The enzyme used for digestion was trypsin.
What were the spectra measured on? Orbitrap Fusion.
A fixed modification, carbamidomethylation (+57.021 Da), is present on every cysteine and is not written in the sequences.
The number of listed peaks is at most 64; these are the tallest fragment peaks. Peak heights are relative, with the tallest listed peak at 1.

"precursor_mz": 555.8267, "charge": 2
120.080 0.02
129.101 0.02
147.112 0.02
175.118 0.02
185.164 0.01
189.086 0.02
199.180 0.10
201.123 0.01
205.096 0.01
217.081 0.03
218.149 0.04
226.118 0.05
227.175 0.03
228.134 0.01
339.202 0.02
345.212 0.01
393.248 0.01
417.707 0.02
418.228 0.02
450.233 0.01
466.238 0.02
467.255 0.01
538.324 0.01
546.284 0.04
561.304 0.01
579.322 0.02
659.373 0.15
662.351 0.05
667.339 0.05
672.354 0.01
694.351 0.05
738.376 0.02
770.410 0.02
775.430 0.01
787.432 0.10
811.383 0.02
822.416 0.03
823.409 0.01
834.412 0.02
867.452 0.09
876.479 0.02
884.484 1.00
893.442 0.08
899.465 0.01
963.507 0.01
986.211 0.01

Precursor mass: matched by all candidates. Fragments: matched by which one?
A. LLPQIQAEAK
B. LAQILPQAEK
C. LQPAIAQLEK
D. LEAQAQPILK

Option: A; peptide: LLPQIQAEAK. The b and y ion matches total 8 for A, 1 for B, 2 for C and 2 for D.

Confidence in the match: 90%
Matched peaks: y1-H2O at 129.101, y1 at 147.112, a2 at 199.180, y2-NH3 at 201.123, y2 at 218.149, PQ internal at 226.118, b2 at 227.175, LPQ internal at 339.202, y4 at 418.228, y5 at 546.284, y6 at 659.373, PQIQAE internal at 667.339, y7-NH3 at 770.410, y7 at 787.432, y8-NH3 at 867.452, b8-NH3 at 876.479, y8 at 884.484